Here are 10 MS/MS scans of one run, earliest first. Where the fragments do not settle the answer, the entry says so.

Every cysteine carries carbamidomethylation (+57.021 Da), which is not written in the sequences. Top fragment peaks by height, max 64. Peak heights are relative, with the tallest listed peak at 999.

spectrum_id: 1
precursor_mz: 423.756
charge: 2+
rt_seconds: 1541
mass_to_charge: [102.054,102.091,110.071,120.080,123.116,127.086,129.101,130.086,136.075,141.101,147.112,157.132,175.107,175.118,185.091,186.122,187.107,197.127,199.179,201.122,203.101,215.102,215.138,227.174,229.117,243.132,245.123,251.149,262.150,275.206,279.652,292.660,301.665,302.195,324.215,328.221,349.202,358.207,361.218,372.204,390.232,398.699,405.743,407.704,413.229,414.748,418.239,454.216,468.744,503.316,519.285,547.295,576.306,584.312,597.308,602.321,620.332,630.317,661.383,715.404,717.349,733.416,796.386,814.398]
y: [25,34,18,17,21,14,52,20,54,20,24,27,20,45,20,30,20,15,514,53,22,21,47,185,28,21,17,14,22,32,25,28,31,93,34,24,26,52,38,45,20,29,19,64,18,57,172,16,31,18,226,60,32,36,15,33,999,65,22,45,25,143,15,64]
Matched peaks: 620.332 = y6, 199.179 = a2, 519.285 = y5, 227.174 = b2, 418.239 = y4, 733.416 = y7, 414.748 = precursor-H2O++, 358.207 = y7-H2O++, 215.138 = int. LT, 715.404 = y7-H2O, 175.118 = y1, 361.218 = y3, 602.321 = y6-H2O, 301.665 = y6-H2O++, 328.221 = b3, 262.150 = y2, 203.101 = int. TT, 185.091 = int. TT-H2O, 187.107 = int. VS, 175.107 = int. TT-CO, 245.123 = y2-NH3, 197.127 = int. LT-H2O
Candidate peptides:
#1 LLTTGVSR [0.99]
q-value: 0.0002; Protein's organism: Homo sapiens

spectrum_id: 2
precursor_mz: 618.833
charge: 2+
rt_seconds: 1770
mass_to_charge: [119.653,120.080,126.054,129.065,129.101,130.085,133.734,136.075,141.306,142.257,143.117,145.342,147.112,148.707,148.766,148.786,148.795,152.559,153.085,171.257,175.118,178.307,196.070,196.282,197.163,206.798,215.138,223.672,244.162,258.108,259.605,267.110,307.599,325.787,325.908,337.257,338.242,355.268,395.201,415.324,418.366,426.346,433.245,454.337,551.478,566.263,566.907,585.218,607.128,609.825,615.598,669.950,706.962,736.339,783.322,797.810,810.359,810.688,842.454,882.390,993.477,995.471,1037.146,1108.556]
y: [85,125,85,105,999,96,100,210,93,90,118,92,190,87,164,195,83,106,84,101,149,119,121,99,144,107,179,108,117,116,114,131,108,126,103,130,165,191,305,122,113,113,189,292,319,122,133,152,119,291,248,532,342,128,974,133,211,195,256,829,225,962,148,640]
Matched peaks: 783.322 = y7, 995.471 = y9, 882.390 = y8, 1108.556 = y10, 395.201 = y3, 454.337 = b4, 609.825 = precursor-H2O++, 842.454 = b8, 136.075 = imm Y, 355.268 = b3, 338.242 = b3-NH3, 175.118 = y1, 337.257 = b3-H2O
Candidate peptides:
#1 KLLVGSEDYGR [0.99]
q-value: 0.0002; Protein's organism: Homo sapiens

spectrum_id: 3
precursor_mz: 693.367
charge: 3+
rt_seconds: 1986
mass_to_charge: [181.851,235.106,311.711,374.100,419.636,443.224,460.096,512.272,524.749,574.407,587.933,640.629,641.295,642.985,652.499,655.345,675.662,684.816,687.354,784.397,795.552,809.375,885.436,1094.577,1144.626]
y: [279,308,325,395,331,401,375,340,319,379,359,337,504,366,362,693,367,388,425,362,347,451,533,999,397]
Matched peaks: 1094.577 = y9, 655.345 = b6, 885.436 = b8, 687.354 = precursor-H2O+++, 443.224 = b8++, 784.397 = b7, 512.272 = y8++
Candidate peptides:
#1 RVEAAQETVADYQQTIKK [0.90]
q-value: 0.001; Protein's organism: Homo sapiens

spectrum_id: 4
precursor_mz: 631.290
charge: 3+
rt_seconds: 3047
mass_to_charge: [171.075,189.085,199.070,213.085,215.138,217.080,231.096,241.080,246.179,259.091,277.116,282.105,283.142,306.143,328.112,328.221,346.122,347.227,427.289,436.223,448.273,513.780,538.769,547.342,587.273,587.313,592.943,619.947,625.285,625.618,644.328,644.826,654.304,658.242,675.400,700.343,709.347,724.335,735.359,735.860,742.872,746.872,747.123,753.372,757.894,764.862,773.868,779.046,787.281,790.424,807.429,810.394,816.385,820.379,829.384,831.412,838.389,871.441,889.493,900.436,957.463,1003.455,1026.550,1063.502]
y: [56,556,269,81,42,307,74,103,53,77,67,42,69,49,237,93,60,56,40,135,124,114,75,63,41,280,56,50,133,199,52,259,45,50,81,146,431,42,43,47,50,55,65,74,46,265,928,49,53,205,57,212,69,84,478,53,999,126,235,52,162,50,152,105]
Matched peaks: 838.389 = y14++, 773.868 = y13++, 189.085 = a2, 829.384 = y14-H2O++, 709.347 = y12++, 217.080 = b2, 587.313 = y10++, 199.070 = b2-H2O, 764.862 = y13-H2O++, 644.826 = y11++, 328.112 = b3-H2O, 889.493 = y8, 790.424 = y7, 625.618 = precursor-H2O+++ isotope, 1026.550 = y9, 700.343 = y12-H2O++, 625.285 = precursor-H2O+++, 448.273 = y4, 513.780 = y9++, 241.080 = int. EE-H2O, 213.085 = int. TE-H2O, 675.400 = y6, 259.091 = int. EE, 231.096 = int. TE, 547.342 = y5, 346.122 = b3, 347.227 = y3, 592.943 = y15+++, 246.179 = y2
Candidate peptides:
#1 DTEEEDFHVDQVTTVK [0.99]
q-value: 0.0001; Protein's organism: Homo sapiens

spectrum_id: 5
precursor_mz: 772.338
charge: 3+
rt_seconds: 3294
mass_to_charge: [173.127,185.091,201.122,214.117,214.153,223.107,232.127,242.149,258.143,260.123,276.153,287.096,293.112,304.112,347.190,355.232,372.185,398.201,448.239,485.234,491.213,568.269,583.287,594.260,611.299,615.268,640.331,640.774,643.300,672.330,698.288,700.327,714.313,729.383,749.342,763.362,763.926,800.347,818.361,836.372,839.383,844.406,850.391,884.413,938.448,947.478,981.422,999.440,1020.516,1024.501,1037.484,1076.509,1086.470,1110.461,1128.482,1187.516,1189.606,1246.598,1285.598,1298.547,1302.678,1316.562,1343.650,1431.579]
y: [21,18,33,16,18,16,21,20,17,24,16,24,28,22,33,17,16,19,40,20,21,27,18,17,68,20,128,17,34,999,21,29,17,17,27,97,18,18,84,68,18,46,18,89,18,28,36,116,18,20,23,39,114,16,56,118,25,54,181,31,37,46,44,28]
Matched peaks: 1187.516 = y10, 999.440 = b9, 1086.470 = y9, 884.413 = y7, 818.361 = b8-H2O, 611.299 = y5, 836.372 = b8, 1128.482 = b10, 1316.562 = b12, 448.239 = y4, 981.422 = b9-H2O, 347.190 = y3, 1298.547 = b12-H2O, 1431.579 = b13, 568.269 = b6-H2O, 749.342 = b7, 260.123 = int. AST, 304.112 = int. TSD, 491.213 = y8-H2O++, 485.234 = b5, 398.201 = b4, 258.143 = y2-H2O, 594.260 = y10++, 276.153 = y2, 1110.461 = b10-H2O
Candidate peptides:
#1 TPQASTYSYETSDLCYTAEK [0.99]
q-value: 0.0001; Protein's organism: Homo sapiens

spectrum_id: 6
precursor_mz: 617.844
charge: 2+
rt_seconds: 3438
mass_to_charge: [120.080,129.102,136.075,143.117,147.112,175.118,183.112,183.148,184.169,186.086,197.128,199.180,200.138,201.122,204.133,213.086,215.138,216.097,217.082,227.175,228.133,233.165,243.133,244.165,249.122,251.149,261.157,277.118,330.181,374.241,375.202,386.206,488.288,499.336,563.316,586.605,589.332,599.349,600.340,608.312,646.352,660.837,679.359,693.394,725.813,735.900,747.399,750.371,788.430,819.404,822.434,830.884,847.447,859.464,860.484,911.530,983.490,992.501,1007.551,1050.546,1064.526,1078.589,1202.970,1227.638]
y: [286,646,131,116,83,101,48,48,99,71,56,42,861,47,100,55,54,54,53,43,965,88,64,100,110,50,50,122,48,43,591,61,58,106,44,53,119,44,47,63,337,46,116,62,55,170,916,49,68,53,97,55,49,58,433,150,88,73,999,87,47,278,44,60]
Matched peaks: 1007.551 = y8, 228.133 = b2, 747.399 = y6, 200.138 = a2, 129.102 = y1-H2O, 375.202 = b3, 860.484 = y7, 120.080 = imm F, 233.165 = int. FL-CO, 147.112 = y1, 488.288 = b4, 197.128 = int. LT-H2O, 215.138 = int. LT, 261.157 = int. FL
Candidate peptides:
#1 QVFLDRDLTK [0.90]
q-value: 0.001; Protein's organism: Homo sapiens

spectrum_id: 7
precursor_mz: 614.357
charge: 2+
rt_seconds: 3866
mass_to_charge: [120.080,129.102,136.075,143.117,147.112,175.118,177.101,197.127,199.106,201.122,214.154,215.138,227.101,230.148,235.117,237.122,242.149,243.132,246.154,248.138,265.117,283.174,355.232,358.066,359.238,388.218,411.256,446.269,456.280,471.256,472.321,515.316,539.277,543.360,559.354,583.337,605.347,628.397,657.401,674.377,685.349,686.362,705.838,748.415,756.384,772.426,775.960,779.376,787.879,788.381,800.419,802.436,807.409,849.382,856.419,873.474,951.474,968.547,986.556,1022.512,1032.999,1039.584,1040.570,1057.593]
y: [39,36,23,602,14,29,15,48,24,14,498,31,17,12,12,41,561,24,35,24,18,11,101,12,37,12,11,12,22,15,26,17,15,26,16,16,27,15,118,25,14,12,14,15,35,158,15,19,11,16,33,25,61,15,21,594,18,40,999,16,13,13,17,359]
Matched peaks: 986.556 = y9, 873.474 = y8, 242.149 = b2, 214.154 = a2, 355.232 = b3, 968.547 = y9-H2O, 175.118 = y1, 605.347 = precursor-H2O++, 802.436 = y7, 201.122 = int. LS, 446.269 = y4
Candidate peptides:
#1 QLLAEVQALSR [0.90]
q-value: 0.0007; Protein's organism: Homo sapiens

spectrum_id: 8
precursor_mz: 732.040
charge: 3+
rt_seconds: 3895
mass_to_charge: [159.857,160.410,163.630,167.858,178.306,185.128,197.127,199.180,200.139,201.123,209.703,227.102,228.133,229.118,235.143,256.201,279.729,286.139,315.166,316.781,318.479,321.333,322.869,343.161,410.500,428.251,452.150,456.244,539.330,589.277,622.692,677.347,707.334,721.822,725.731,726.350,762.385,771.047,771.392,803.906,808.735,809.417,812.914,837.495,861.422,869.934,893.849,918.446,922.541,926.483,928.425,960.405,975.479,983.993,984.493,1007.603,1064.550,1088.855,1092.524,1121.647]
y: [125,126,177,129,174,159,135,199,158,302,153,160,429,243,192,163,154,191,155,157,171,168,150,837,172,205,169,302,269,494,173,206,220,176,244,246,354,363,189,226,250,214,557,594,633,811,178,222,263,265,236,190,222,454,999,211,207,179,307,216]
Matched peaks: 984.493 = y18++ isotope, 343.161 = b4, 869.934 = y16++, 861.422 = y16-NH3++, 837.495 = y8, 812.914 = y15++, 983.993 = y18++, 228.133 = b3, 762.385 = y14++, 201.123 = y2-NH3, 456.244 = b5, 539.330 = y5, 926.483 = y17++, 229.118 = int. ID, 803.906 = y15-H2O++, 975.479 = y18-NH3++, 1121.647 = y11, 1007.603 = y10, 428.251 = a5, 286.139 = int. GID, 185.128 = int. AL, 200.139 = a3, 315.166 = a4
Candidate peptides:
#1 GGIDINTCNQNGLNALHLAAK [0.90]
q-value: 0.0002; Protein's organism: Homo sapiens

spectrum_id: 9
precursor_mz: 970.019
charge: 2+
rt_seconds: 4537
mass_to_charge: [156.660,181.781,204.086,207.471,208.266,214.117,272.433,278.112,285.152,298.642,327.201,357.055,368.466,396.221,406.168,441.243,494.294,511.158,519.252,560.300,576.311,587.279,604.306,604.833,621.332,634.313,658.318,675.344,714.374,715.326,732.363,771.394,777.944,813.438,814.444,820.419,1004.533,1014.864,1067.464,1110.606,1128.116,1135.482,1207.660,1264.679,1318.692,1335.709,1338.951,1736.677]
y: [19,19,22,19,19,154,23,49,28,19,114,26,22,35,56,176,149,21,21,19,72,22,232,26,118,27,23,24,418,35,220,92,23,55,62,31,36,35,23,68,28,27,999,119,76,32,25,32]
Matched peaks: 1207.660 = b10, 714.374 = y6-H2O, 604.306 = y5, 732.363 = y6, 1318.692 = b11-NH3, 1335.709 = b11, 587.279 = y5-NH3
Candidate peptides:
#1 VRLCDLLSHLQRSGER [0.60]

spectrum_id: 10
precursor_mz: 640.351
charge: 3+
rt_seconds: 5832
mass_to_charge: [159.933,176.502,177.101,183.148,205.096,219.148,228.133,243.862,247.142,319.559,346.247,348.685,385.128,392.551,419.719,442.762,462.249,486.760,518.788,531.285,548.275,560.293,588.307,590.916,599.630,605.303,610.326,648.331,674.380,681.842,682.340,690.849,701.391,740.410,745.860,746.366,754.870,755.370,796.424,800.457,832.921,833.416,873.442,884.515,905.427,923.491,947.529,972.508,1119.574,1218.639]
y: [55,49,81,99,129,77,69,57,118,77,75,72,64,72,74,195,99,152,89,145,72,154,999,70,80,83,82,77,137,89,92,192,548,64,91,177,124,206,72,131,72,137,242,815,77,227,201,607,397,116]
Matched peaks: 588.307 = y6, 972.508 = b11, 701.391 = y7, 1119.574 = b12, 873.442 = b10, 947.529 = y9, 531.285 = y5, 800.457 = y8, 247.142 = int. VF, 1218.639 = b13, 183.148 = a2, 219.148 = int. VF-CO, 648.331 = b7, 228.133 = int. GAV
Candidate peptides:
#1 LPGPPDAPGAVFVLGGEGLR [0.90]
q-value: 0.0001; Protein's organism: Homo sapiens

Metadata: Sample: Homo sapiens. Digestion of the proteins employed trypsin. Instrument = Orbitrap Fusion Lumos; fragmentation = HCD.